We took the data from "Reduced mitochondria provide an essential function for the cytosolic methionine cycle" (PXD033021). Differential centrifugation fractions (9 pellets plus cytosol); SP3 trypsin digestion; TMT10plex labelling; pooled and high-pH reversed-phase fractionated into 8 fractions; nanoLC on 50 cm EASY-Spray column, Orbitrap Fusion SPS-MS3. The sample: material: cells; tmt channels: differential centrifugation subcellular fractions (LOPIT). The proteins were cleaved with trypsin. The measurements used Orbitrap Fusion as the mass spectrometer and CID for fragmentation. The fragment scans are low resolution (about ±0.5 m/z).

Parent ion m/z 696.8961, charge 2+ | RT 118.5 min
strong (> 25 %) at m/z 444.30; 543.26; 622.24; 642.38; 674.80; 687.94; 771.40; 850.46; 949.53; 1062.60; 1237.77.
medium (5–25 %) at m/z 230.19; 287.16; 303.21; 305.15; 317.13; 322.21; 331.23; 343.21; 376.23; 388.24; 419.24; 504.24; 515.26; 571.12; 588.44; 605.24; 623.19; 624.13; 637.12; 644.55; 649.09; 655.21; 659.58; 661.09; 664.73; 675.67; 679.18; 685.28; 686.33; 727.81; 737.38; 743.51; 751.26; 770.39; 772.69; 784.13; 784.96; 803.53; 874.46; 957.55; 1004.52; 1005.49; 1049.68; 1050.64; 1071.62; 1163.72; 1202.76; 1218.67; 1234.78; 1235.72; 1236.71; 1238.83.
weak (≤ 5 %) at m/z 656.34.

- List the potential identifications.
  - (+229.16)-TLVVEWNFR, 99%

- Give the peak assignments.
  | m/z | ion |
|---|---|
| 322.21 | y2 |
| 622.24 | y4 |
| 751.26 | y5 |
| 376.23 | y5 2+ |
| 850.46 | y6 |
| 949.53 | y7 |
| 1062.60 | y8 |
| 331.23 | b1 |
| 444.30 | b2 |
| 543.26 | b3 |
| 642.38 | b4 |
| 771.40 | b5 |
| 957.55 | b6 |
| 1071.62 | b7 |
| 1218.67 | b8 |
| 305.15 | y2-NH3 |
| 419.24 | y3-NH3 |
| 605.24 | y4-NH3 |
| 303.21 | a1 |
| 515.26 | a3 |
| 743.51 | a5 |
| 687.94 | parent-H2O 2+ |
| 623.19 | y4 isotope |

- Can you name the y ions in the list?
  y2, y4, y5, y6, y7 and y8.